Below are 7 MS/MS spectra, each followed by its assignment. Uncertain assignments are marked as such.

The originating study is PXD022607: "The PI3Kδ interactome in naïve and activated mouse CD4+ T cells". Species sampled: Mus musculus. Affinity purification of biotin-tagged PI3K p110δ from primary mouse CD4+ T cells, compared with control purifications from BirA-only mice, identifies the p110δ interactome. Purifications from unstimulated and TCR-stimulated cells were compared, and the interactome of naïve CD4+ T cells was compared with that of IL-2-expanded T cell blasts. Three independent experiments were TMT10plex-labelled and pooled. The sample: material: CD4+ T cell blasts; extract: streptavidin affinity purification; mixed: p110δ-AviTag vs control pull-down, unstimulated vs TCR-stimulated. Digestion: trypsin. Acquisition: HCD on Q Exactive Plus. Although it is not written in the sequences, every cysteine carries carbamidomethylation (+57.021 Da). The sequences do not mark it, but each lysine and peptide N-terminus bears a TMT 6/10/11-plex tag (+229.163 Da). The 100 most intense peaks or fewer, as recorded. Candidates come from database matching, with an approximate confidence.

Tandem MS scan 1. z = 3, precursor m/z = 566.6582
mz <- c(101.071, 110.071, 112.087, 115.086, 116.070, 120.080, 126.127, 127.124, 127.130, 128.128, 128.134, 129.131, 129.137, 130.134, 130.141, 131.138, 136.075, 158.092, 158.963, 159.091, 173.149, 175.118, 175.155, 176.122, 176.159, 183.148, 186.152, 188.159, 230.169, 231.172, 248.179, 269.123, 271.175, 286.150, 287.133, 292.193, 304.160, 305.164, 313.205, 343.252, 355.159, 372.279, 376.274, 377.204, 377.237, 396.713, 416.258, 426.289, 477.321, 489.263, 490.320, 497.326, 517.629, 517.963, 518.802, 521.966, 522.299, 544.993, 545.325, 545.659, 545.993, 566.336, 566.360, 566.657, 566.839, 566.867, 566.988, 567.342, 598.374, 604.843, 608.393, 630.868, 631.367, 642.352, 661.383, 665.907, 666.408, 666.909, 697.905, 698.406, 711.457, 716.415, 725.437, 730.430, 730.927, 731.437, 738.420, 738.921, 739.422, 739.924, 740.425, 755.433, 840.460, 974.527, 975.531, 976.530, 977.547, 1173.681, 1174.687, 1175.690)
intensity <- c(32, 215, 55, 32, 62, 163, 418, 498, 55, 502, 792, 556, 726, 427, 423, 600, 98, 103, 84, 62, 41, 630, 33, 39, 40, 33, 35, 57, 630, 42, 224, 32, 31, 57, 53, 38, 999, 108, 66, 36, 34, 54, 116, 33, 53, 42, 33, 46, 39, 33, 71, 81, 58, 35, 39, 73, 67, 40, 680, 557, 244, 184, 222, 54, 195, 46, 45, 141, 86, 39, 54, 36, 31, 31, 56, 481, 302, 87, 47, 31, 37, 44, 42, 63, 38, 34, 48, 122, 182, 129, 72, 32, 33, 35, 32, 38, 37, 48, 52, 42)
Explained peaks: 175.118 y(1) +R, 304.160 y(2) +E, 518.802 y(6)²⁺, 604.843 y(8)²⁺ +AT, 661.383 y(9)²⁺ +L, 377.204 b(1) +M(ox), 697.905 b(8)²⁺, 158.092 y(1)-NH3, 286.150 y(2)-H2O, 287.133 y(2)-NH3, 426.289 b(2)-CH4SO, 497.326 b(3)-CH4SO, 598.374 b(4)-CH4SO, 711.457 b(5)-CH4SO, 545.325 p-CH4SO³⁺, 566.657 p³⁺, 112.087 imm(R-NH3), 120.080 imm(F), 230.169 intact tag, 126.127 reporter ion, 127.124 reporter ion, 127.130 reporter ion, 128.128 reporter ion, 128.134 reporter ion, 129.131 reporter ion, 129.137 reporter ion, 130.134 reporter ion, 130.141 reporter ion, 131.138 reporter ion, 176.122 y(1) iso1, 231.172 intact tag iso1, 305.164 y(2) iso1, 545.659 p-CH4SO³⁺ iso1, 545.993 p-CH4SO³⁺ iso2, 566.988 p³⁺ iso1, 698.406 b(8)²⁺ iso1
Peptide: M(ox)LATLFKDER
Match confidence: 99%
Modified residues: oxidation on M1
Elemental formula: C70[13C]8H130N16[15N]2O21S
Theoretical neutral mass: 1696.9588 Da
From protein: COP9 signalosome complex subunit 4 (Cops4, O88544)
Location: 245-254
Organism: Mus musculus
Stretches of unproven order: A3-T4, L5-D8

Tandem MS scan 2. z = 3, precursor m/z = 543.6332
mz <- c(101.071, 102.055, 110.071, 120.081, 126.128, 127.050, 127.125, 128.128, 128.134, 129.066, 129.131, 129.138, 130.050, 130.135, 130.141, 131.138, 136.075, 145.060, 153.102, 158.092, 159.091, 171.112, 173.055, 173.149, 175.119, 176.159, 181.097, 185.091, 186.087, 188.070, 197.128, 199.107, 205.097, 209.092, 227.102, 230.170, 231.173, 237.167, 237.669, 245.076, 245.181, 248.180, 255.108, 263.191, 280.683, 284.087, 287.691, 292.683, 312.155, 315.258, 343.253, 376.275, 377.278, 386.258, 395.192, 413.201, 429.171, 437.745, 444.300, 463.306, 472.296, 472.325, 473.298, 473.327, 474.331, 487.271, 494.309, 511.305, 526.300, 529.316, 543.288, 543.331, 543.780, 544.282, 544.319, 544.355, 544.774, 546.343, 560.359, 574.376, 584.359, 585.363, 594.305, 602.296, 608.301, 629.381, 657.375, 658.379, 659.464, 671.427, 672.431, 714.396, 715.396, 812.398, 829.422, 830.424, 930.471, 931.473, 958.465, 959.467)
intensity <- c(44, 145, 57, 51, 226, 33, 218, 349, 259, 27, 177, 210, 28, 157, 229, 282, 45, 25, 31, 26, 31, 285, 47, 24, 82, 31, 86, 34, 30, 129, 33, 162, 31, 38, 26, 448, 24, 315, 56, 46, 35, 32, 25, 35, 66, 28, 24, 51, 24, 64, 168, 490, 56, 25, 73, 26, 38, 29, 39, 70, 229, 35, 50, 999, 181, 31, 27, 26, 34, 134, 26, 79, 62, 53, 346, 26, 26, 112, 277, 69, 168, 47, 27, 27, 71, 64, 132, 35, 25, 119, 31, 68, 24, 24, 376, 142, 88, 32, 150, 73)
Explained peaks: 376.275 y(1) +K, 473.327 y(2) +P, 237.167 y(2)²⁺, 574.376 y(3) +T, 287.691 y(3)²⁺, 671.427 y(4) +P, 343.253 b(1) +L, 472.296 b(2) +E, 529.316 b(3) +G, 657.375 b(4) +Q, 714.396 b(5) +G, 829.422 b(6) +D, 958.465 b(7) +E, 511.305 b(3)-H2O, 812.398 b(6)-NH3, 315.258 a(1), 444.300 a(2), 629.381 a(4), 930.471 a(7), 145.060 internal GD-CO, 158.092 internal GQ-CO, 171.112 internal PT-CO, 173.055 internal GD, 181.097 internal PT-H2O, 186.087 internal GQ, 199.107 internal PT, 209.092 internal EP-H2O, 227.102 internal EP, 245.076 internal DE, 101.071 imm(Q), 102.055 imm(E), 230.170 intact tag, 126.128 reporter ion, 127.125 reporter ion, 128.128 reporter ion, 128.134 reporter ion, 129.131 reporter ion, 129.138 reporter ion, 130.135 reporter ion, 130.141 reporter ion, 131.138 reporter ion, 231.173 intact tag iso1, 237.669 y(2)²⁺ iso1, 377.278 y(1) iso1, 473.298 b(2) iso1, 474.331 y(2) iso1, 658.379 b(4) iso1, 672.431 y(4) iso1, 715.396 b(5) iso1, 830.424 b(6) iso1, 931.473 a(7) iso1, 959.467 b(7) iso1
Peptide: LEGQGDEPTPK
Match confidence: 99%
Modified residues: only the fixed ones
Elemental formula: C65[13C]8H119N15[15N]2O24
Theoretical neutral mass: 1627.8823 Da
From protein: Protein SGT1 homolog (Sugt1, Q9CX34)
Location: 228-238
Organism: Mus musculus
Stretches of unproven order: none

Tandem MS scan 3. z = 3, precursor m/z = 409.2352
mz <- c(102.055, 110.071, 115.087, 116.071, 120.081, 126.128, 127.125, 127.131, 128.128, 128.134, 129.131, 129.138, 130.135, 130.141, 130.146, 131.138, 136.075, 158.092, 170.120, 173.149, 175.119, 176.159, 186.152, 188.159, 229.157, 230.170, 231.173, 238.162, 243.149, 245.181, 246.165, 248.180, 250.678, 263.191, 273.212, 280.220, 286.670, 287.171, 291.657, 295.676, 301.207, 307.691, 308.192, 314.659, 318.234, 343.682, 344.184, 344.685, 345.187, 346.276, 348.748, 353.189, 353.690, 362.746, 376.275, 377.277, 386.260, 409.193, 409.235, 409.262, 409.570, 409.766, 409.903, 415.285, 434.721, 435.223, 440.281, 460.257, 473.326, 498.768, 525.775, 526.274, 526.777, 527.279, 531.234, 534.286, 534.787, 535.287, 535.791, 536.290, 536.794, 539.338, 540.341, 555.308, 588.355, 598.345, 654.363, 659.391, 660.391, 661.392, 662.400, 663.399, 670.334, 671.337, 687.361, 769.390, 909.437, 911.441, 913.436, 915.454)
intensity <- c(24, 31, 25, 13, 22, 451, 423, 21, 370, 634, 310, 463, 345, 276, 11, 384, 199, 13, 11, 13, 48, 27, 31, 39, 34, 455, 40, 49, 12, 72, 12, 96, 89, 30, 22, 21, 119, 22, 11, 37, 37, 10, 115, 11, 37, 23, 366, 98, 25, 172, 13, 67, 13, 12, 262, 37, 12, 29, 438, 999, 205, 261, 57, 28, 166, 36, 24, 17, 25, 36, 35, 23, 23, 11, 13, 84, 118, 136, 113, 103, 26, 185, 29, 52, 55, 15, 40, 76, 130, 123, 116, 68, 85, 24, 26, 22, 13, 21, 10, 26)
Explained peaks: 376.275 y(1) +K, 539.338 y(2) +Y, 654.363 y(3) +D, 301.207 b(1) +A, 273.212 a(1), 136.075 imm(Y), 230.170 intact tag, 126.128 reporter ion, 127.125 reporter ion, 127.131 reporter ion, 128.128 reporter ion, 128.134 reporter ion, 129.131 reporter ion, 129.138 reporter ion, 130.135 reporter ion, 130.141 reporter ion, 130.146 reporter ion, 131.138 reporter ion, 231.173 intact tag iso1, 377.277 y(1) iso1, 540.341 y(2) iso1
Peptide: ASPSDYK
Match confidence: 80%

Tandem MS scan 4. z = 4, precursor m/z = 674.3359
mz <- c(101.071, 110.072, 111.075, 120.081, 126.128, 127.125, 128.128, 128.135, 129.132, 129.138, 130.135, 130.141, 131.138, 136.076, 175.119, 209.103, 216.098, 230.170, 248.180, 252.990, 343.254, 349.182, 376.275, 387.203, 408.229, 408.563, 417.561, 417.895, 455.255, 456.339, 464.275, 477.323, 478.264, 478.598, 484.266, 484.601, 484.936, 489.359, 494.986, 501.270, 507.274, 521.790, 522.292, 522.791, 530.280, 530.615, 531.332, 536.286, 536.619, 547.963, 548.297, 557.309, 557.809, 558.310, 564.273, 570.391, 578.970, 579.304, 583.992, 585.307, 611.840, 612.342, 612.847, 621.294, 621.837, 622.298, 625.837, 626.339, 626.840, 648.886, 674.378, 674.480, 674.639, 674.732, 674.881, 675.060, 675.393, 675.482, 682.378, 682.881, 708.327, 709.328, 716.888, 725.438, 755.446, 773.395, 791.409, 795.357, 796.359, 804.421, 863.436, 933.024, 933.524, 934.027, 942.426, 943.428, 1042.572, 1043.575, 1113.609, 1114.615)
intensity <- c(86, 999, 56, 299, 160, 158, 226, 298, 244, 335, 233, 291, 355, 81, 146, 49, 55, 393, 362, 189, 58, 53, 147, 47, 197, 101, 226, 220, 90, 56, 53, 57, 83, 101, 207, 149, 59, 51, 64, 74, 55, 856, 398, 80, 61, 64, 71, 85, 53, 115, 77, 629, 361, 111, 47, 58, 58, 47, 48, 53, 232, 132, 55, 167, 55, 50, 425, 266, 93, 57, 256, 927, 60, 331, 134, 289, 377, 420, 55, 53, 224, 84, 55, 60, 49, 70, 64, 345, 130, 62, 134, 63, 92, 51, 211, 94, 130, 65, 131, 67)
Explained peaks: 175.119 y(1) +R, 349.182 y(3) +SS, 564.273 y(5) +SQ, 621.294 y(6) +G, 708.327 y(7) +S, 795.357 y(8) +S, 942.426 y(9) +F, 464.275 b(6)²⁺, 1042.572 b(7) +D, 521.790 b(7)²⁺, 1113.609 b(8) +A, 557.309 b(8)²⁺, 625.837 b(9)²⁺ +H, 417.561 b(9)³⁺, 682.378 b(10)²⁺ +L, 455.255 b(10)³⁺, 484.266 b(11)³⁺ +S, 716.888 b(11)-H2O²⁺, 804.421 b(13)-NH3²⁺, 209.103 internal AH, 216.098 internal SQ, 101.071 imm(Q), 110.072 imm(H), 120.081 imm(F), 230.170 intact tag, 126.128 reporter ion, 127.125 reporter ion, 128.128 reporter ion, 128.135 reporter ion, 129.132 reporter ion, 129.138 reporter ion, 130.135 reporter ion, 130.141 reporter ion, 131.138 reporter ion, 111.075 imm(H) iso1, 417.895 b(9)³⁺ iso1, 484.601 b(11)³⁺ iso1, 484.936 b(11)³⁺ iso2, 522.292 b(7)²⁺ iso1, 522.791 b(7)²⁺ iso2, 557.809 b(8)²⁺ iso1, 558.310 b(8)²⁺ iso2, 622.298 y(6) iso1, 626.339 b(9)²⁺ iso1, 626.840 b(9)²⁺ iso2, 682.881 b(10)²⁺ iso1, 709.328 y(7) iso1, 796.359 y(8) iso1, 943.428 y(9) iso1, 1043.575 b(7) iso1, 1114.615 b(8) iso1
Peptide: RLLEGEDAHLSSSQFSSGSQSSR
Match confidence: 99%
Modified residues: only the fixed ones
Elemental formula: C108[13C]4H181N34[15N]O42
Theoretical neutral mass: 2693.3208 Da
Stretches of unproven order: R1-E6, S12-Q14, S19-Q20

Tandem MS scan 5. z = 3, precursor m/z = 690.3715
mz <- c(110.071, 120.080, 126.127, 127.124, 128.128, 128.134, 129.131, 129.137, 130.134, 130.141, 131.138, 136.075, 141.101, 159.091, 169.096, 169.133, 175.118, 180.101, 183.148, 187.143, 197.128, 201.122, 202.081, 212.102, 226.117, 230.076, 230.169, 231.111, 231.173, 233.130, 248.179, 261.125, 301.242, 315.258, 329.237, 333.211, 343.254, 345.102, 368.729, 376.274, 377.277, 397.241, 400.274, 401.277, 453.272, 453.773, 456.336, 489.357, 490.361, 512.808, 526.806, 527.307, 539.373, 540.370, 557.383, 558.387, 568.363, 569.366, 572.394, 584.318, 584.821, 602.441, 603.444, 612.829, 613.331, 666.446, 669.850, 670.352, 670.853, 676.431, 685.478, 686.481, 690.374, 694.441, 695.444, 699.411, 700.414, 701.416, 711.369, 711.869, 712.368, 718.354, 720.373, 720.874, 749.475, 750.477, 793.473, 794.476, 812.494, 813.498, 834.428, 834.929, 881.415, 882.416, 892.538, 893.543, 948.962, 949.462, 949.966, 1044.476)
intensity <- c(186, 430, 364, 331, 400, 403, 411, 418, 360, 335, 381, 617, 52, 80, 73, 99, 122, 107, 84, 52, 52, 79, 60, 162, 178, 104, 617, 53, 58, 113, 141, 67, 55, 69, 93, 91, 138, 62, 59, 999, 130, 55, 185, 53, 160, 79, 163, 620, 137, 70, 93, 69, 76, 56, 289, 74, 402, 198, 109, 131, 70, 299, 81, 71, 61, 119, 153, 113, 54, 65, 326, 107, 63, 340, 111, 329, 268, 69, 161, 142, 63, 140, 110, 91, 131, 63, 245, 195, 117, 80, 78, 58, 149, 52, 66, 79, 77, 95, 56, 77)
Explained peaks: 376.274 y(1) +K, 489.357 y(2) +L, 749.475 y(4) +IM(ox), 718.354 b(5), 881.415 b(6) +Y, 1044.476 b(7) +Y, 572.394 y(3)-CH4SO, 685.478 y(4)-CH4SO, 690.374 p³⁺, 136.075 imm(Y), 230.169 intact tag, 126.127 reporter ion, 127.124 reporter ion, 128.128 reporter ion, 128.134 reporter ion, 129.131 reporter ion, 129.137 reporter ion, 130.134 reporter ion, 130.141 reporter ion, 131.138 reporter ion, 231.173 intact tag iso1, 377.277 y(1) iso1, 490.361 y(2) iso1, 686.481 y(4)-CH4SO iso1, 750.477 y(4) iso1, 882.416 b(6) iso1
Peptide: TDASNYYYLIM(ox)LK
Match confidence: 99%
Modified residues: oxidation on M11
Elemental formula: C90[13C]8H151N17[15N]2O27S
Theoretical neutral mass: 2068.0957 Da
From protein: Anillin (Anln, Q8K298)
Location: 822-834
Organism: Mus musculus
Stretches of unproven order: T1-N5, Y8-L9, I10-M11

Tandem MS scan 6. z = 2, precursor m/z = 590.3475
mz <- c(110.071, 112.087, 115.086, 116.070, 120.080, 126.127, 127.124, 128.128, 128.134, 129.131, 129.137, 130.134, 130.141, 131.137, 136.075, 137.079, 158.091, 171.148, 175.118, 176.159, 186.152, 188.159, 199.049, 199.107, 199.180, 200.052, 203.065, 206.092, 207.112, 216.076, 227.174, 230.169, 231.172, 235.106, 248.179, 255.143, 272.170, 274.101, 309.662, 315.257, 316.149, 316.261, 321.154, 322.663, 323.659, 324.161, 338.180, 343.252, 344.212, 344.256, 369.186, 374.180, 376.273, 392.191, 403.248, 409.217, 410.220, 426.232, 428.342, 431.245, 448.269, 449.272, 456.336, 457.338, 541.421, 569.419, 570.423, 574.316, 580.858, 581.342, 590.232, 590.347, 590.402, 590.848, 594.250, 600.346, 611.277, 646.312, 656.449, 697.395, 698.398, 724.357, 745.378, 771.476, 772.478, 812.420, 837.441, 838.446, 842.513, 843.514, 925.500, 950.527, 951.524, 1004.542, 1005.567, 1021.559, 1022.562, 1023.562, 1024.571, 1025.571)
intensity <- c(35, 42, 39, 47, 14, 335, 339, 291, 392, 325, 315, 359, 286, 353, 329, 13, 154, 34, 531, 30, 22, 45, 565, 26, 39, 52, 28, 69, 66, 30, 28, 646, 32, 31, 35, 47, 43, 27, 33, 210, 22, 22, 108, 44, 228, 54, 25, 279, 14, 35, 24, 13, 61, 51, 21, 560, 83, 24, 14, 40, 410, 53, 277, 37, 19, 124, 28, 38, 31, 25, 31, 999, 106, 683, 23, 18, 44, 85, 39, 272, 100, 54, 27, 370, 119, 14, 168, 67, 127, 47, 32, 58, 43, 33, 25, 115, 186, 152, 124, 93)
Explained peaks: 175.118 y(1) +R, 338.180 y(2) +Y, 409.217 y(3) +A, 611.277 y(5) +SD, 724.357 y(6) +I, 837.441 y(7) +L, 343.252 b(1) +I, 456.336 b(2) +L, 569.419 b(3) +I, 656.449 b(4) +S, 771.476 b(5) +D, 842.513 b(6) +A, 1005.567 b(7) +Y, 158.091 y(1)-NH3, 321.154 y(2)-NH3, 392.191 y(3)-NH3, 594.250 y(5)-NH3, 315.257 a(1), 428.342 a(2), 541.421 a(3), 581.342 p-H2O²⁺, 590.347 p²⁺, 199.180 internal LI-CO, 203.065 internal SD, 207.112 internal AY-CO, 227.174 internal LI, 235.106 internal AY, 274.101 internal SDA, 316.149 internal ISD, 112.087 imm(R-NH3), 136.075 imm(Y), 230.169 intact tag, 126.127 reporter ion, 127.124 reporter ion, 128.128 reporter ion, 128.134 reporter ion, 129.131 reporter ion, 129.137 reporter ion, 130.134 reporter ion, 130.141 reporter ion, 131.137 reporter ion, 137.079 imm(Y) iso1, 231.172 intact tag iso1, 316.261 a(1) iso1, 344.256 b(1) iso1, 410.220 y(3) iso1, 457.338 b(2) iso1, 570.423 b(3) iso1, 590.848 p²⁺ iso1, 772.478 b(5) iso1, 838.446 y(7) iso1, 843.514 b(6) iso1
Peptide: ILISDAYR
Match confidence: 99%
Modified residues: only the fixed ones
Elemental formula: C51[13C]4H91N12[15N]O15
Theoretical neutral mass: 1178.6862 Da
From protein: Mitochondrial inner membrane m-AAA protease component AFG3L2 (Afg3l2, Q8JZQ2)
Location: 702-709
Organism: Mus musculus
Stretches of unproven order: none

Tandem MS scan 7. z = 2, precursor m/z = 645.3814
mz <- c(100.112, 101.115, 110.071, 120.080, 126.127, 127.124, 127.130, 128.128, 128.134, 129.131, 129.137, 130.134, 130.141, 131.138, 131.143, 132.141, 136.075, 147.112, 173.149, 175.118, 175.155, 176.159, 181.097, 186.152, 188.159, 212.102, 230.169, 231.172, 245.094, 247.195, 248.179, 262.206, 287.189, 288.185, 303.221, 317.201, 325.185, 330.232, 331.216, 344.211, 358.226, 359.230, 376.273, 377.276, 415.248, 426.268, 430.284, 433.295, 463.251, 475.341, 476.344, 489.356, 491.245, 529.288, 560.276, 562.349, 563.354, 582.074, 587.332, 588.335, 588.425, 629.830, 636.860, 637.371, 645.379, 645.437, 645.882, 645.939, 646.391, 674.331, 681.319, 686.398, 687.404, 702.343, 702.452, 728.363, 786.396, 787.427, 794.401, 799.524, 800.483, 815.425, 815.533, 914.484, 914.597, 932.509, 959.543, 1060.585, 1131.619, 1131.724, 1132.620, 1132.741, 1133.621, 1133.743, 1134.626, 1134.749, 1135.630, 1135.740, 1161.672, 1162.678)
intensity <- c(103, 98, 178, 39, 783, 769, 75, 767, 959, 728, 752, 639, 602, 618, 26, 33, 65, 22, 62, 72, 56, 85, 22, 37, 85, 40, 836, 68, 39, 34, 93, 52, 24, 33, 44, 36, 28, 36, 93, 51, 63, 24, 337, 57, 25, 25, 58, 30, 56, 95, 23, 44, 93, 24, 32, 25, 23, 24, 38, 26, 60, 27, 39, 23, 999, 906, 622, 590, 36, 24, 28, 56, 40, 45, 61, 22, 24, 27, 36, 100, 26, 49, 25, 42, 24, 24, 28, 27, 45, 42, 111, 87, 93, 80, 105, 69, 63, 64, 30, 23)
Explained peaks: 376.273 y(1) +K, 475.341 y(2) +V, 588.425 y(3) +I, 799.524 y(5) +PN, 959.543 y(6) +C, 331.216 b(1) +T, 491.245 b(2) +C, 702.343 b(4) +PN, 815.425 b(5) +I, 914.484 b(6) +V, 303.221 a(1), 463.251 a(2), 787.427 a(5), 645.379 p²⁺, 325.185 internal PNI, 230.169 intact tag, 126.127 reporter ion, 127.124 reporter ion, 127.130 reporter ion, 128.128 reporter ion, 128.134 reporter ion, 129.131 reporter ion, 129.137 reporter ion, 130.134 reporter ion, 130.141 reporter ion, 131.138 reporter ion, 131.143 reporter ion, 132.141 reporter ion iso1, 231.172 intact tag iso1, 377.276 y(1) iso1, 476.344 y(2) iso1, 645.882 p²⁺ iso1
Peptide: TCPNIVK
Match confidence: 95%
Modified residues: only the fixed ones
Elemental formula: C51[13C]8H102N12[15N]2O15S
Theoretical neutral mass: 1288.7579 Da
From protein: Transcription initiation factor TFIID subunit 2 (Taf2, Q8C176)
Location: 721-727
Organism: Mus musculus
Stretches of unproven order: P3-N4